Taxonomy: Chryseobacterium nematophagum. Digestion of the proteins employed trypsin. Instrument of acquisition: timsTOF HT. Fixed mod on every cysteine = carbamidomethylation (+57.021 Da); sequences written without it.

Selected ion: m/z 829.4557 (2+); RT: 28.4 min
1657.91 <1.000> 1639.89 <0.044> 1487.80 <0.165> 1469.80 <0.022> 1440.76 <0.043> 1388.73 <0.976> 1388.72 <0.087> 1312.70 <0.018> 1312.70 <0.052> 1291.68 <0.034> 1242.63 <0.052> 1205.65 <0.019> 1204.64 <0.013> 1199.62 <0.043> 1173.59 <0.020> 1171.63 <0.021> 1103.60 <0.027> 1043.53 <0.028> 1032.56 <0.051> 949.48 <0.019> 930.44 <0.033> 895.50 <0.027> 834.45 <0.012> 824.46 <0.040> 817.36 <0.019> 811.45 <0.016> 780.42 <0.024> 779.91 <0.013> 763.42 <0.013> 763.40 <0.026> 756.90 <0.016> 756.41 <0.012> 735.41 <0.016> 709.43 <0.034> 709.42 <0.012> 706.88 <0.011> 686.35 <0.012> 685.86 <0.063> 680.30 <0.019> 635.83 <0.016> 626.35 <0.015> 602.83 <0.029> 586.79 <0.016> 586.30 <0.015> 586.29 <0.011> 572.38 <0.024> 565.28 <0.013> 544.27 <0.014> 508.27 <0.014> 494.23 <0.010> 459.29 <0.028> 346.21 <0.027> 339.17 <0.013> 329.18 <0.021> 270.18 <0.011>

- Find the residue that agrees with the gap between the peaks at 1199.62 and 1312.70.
  With a residue mass of 113.08, leucine or isoleucine (L/I) matches the gap of 113.08.

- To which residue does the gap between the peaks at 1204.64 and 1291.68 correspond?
  The gap comes to 87.04. The residue that fits is serine (S), residue mass 87.03.

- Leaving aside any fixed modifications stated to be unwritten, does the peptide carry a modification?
  No, none.

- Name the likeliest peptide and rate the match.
  1. VAVPSTAHADHLIQAK, 99%

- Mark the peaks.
  270.18 (b3); 329.18 (y3-NH3); 346.21 (y3); 459.29 (y4); 494.23 (int PSTAH); 508.27 (y9-NH3²⁺); 565.28 (int PSTAHA); 572.38 (y5); 602.83 (y11²⁺); 626.35 (b7); 685.86 (y13-H2O²⁺); 686.35 (y13-NH3²⁺); 709.43 (y6); 735.41 (y14-H2O²⁺); 756.41 (b15²⁺); 756.90 (b15²⁺+i); 763.40 (b8); 779.91 (y15²⁺); 824.46 (y7); 834.45 (b9); 895.50 (y8); 949.48 (b10); 1032.56 (y9); 1103.60 (y10); 1199.62 (b12); 1204.64 (y11); 1205.65 (y11+i); 1291.68 (y12); 1312.70 (b13); 1388.72 (y13); 1440.76 (b14); 1469.80 (y14-H2O); 1487.80 (y14); 1657.91 (prec)

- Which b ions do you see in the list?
  b3, b7, b8, b9, b10, b12, b13, b14 and b15.